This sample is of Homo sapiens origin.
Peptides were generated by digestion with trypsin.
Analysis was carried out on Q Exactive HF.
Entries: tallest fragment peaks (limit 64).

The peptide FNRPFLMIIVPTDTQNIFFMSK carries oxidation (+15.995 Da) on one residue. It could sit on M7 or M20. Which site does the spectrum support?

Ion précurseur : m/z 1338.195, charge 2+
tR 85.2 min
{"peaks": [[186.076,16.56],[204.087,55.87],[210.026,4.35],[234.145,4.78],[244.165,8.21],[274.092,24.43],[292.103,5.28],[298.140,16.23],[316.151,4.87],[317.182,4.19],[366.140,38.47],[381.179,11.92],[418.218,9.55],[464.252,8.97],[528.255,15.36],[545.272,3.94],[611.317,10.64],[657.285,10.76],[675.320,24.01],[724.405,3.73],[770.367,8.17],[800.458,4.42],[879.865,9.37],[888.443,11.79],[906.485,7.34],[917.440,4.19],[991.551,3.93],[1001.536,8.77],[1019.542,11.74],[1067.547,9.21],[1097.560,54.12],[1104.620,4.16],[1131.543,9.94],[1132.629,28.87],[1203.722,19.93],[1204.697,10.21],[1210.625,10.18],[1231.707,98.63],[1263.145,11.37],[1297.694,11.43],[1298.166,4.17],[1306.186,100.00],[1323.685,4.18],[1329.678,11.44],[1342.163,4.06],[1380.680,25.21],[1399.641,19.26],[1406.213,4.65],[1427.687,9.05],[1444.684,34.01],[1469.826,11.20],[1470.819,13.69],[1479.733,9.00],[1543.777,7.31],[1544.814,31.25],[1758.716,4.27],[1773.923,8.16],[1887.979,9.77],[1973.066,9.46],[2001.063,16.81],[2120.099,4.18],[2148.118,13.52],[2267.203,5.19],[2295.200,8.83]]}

The modified site is M20, giving FNRPFLMIIVPTDTQNIFFM[Oxidation]SK. Judged by b10 at 1231.707, y12 at 1444.684 and b13 at 1544.814, the fit is to M20 and not to M7.

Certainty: 99%
Peak identities: 234.145 [y2], 317.182 [y3-64], 381.179 [y3], 418.218 [b3], 464.252 [y4-64], 528.255 [y4], 611.317 [y5-64], 657.285 [internal-PTDTQN], 675.320 [y5], 724.405 [y6-64], 888.443 [b7-18], 991.551 [a8], 1001.536 [b8-18], 1019.542 [b8], 1067.547 [y9-64], 1131.543 [y9], 1132.629 [b9], 1231.707 [b10], 1306.186 [parent-64(2+)], 1329.678 [parent-17(2+)], 1380.680 [y12-64], 1444.684 [y12], 1543.777 [y13], 1544.814 [b13], 1773.923 [b15], 1887.979 [b16], 1973.066 [a17], 2001.063 [b17], 2148.118 [b18], 2267.203 [a19], 2295.200 [b19]